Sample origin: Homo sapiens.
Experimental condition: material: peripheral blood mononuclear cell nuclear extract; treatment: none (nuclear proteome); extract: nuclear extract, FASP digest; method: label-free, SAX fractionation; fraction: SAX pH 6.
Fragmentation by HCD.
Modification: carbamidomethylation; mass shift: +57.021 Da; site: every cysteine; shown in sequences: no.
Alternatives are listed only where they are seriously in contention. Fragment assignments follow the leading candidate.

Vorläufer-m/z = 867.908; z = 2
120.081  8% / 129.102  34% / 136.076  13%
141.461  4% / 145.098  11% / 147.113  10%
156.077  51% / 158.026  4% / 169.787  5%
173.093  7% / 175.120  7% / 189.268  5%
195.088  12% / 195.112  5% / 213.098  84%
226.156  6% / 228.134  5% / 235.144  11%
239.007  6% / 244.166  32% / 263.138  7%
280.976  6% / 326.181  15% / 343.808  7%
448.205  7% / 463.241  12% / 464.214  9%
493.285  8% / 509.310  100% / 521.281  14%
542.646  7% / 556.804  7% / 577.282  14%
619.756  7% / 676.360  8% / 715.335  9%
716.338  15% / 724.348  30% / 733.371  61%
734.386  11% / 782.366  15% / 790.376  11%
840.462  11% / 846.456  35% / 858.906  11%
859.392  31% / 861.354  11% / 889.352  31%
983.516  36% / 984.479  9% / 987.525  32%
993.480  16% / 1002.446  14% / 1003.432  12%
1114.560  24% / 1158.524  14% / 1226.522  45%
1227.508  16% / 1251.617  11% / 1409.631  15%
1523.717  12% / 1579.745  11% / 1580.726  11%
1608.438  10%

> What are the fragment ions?
y1 at 156.077, y2 at 213.098, y3 at 326.181, y4 at 463.241, y5 at 577.282, y6 at 676.360, y7 at 733.371, y8 at 846.456, y9 at 983.516, y10 at 1114.560, y13²⁺ at 724.348, b2 at 173.093, b8 at 889.352, b9 at 1002.446, b11 at 1158.524, b13 at 1409.631, b15 at 1579.745, b15²⁺ at 790.376, y2-H2O at 195.088, y7-NH3 at 716.338, y13-H2O²⁺ at 715.335, a2 at 145.098, a8 at 861.354, parent-H2O²⁺ at 858.906, parent-NH3²⁺ at 859.392, immonium F at 120.081

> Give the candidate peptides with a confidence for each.
TADGFEMHIGVNHLGH (very high)